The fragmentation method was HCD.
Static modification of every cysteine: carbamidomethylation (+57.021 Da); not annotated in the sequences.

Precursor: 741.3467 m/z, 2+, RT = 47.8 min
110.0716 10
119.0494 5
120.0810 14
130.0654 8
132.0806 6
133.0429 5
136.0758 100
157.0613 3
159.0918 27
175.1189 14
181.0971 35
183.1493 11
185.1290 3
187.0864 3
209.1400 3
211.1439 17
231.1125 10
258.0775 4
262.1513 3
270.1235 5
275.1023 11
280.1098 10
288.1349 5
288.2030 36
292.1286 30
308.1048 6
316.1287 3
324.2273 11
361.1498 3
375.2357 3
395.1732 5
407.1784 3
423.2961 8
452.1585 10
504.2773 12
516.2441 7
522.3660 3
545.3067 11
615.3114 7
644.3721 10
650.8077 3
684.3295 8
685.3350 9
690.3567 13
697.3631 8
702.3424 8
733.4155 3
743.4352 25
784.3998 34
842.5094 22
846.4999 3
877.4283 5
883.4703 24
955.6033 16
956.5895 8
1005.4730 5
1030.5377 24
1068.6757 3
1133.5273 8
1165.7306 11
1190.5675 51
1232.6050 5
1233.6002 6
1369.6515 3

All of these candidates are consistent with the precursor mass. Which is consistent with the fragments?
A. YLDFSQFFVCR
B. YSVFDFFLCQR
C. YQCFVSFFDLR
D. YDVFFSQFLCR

C - YQCFVSFFDLR. Matches among the b and y ions: 1 for A, 1 for B, 9 for C and 1 for D.

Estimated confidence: secure
Fragment matches: 136.0758 -> imm. Y | 1190.5675 -> y9 | 288.2030 -> y2 | 784.3998 -> y6 | 292.1286 -> b2 | 883.4703 -> y7 | 1030.5377 -> y8 | 175.1189 -> y1 | 120.0810 -> imm. F | 275.1023 -> b2-NH3 | 280.1098 -> CF-CO internal | 452.1585 -> b3 | 697.3631 -> y5 | 308.1048 -> CF internal | 133.0429 -> imm. C(cam) | 650.8077 -> y10-H2O^2+